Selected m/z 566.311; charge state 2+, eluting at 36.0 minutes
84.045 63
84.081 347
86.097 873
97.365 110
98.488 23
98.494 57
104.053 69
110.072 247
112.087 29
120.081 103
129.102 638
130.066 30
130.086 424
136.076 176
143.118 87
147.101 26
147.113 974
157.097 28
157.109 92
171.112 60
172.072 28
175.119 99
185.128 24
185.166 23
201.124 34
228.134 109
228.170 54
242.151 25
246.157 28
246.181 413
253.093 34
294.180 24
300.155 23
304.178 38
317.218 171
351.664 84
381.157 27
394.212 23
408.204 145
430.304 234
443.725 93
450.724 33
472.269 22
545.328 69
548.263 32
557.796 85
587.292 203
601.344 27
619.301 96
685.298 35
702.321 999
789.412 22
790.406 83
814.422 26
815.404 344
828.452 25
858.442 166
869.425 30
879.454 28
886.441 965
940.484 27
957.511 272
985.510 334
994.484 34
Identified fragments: {"84.081": "K-NH3 immonium", "86.097": "L/I immonium", "112.087": "R-NH3 immonium", "120.081": "F immonium", "129.102": "y1-H2O", "130.086": "y1-NH3", "143.118": "internal-AV-CO", "147.113": "y1", "171.112": "internal-AV", "185.128": "internal-IA", "228.170": "y2-H2O", "246.181": "y2", "300.155": "internal-DIA", "304.178": "b2", "317.218": "y3", "351.664": "b6++", "408.204": "b7++", "430.304": "y4", "443.725": "b8++", "472.269": "b4", "545.328": "y5", "557.796": "precursor-NH3++", "587.292": "b5", "685.298": "b6-NH3", "702.321": "b6", "815.404": "b7", "828.452": "y8", "858.442": "a8", "886.441": "b8", "957.511": "y9-H2O", "985.510": "b9"}
Peptide matches:
1. RFPADDIAVK: near certain
Mods: none
Elemental formula: C51H82N14O15
Theoretical neutral mass: 1130.6084 Da
Bond coverage: 7 of 9
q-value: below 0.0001
Taxon: Paracoccus denitrificans
Precursor neutral mass: 1130.607 Da

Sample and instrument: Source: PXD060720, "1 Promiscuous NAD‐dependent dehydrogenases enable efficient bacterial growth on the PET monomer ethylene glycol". Sample organism: Paracoccus denitrificans SD1. Recorded for this sample: material: cells. The protease here was trypsin. The instrument was Orbitrap Exploris 480, and the fragmentation method was HCD.